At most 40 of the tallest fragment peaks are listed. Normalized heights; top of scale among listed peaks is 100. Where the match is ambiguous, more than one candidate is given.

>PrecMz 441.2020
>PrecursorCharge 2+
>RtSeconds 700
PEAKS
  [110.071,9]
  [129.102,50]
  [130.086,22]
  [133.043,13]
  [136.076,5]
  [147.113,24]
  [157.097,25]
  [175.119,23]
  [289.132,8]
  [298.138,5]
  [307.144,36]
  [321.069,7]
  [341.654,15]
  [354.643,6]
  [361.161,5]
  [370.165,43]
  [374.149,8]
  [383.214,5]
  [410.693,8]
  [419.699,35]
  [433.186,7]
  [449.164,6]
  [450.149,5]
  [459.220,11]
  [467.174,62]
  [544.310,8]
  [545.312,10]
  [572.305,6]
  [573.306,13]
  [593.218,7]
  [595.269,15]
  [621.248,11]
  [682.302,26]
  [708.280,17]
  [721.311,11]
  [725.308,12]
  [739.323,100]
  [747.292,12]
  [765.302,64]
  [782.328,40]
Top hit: [Carbamyl]-VGSKC[Carbamidomethyl]C[Carbamidomethyl]K (prob. 99%)
Modified residues: carbamylation on the N-terminus, carbamidomethylation on C5 and carbamidomethylation on C6; Formula: C33H60N12O12S2; Monoisotopic mass: 880.3895 Da; Mass error: -0.1 ppm; Backbone bonds with an ion: 6 of 6; Source protein: Albumin (ALB, P02768); Location: 457-463; Measured neutral mass: 880.389 Da; Residues the ladder does not order: none
Peak labels:
y1 147.11
y2 307.14
y3 467.17
y4 595.27
y4^2 298.14
y5 682.30
y5^2 341.65
y6 739.32
y6^2 370.17
y1-18 129.10
y1-17 130.09
y2-18 289.13
y3-18 449.16
y3-17 450.15
y6-18 721.31
y6-18^2 361.16
C[Carbamidomethyl]C[Carbamidomethyl] internal 321.07
GSKC[Carbamidomethyl] internal 433.19
Imm-C(cam) 133.04

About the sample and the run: This sample is of Homo sapiens origin. Experimental condition: clinical group: histologically normal; time: adult; material: urinary bladder; extract: SDS-PAGE gel protein fractionation; method: gel fractionation, LTQ Orbitrap Elite; fraction: 12. The protease used was trypsin. The experiment used HCD for fragmentation.